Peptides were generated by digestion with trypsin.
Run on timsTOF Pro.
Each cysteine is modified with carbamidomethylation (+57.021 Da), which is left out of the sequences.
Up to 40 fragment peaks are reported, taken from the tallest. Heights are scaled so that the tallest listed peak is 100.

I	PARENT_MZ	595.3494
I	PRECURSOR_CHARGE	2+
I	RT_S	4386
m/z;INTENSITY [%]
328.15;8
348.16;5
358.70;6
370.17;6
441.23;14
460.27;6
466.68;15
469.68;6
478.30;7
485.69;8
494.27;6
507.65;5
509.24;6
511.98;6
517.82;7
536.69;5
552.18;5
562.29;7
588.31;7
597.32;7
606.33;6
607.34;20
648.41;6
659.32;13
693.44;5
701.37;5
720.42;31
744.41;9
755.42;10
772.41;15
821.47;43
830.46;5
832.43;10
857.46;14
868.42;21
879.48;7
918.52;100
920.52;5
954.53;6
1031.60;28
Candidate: ASLPTIEFALK
ID confidence: very likely
Chemical formula: C56H92N12O16
Precursor mass error: +7.4 ppm
Matched intensity: 49%
Bond coverage: 6 of 10
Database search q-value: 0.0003
Measured neutral mass: 1188.684 Da
Interpreted peaks:
  441.23 int. PTIE
  478.30 y4
  607.34 y5
  720.42 y6
  821.47 y7
  918.52 y8
  1031.60 y9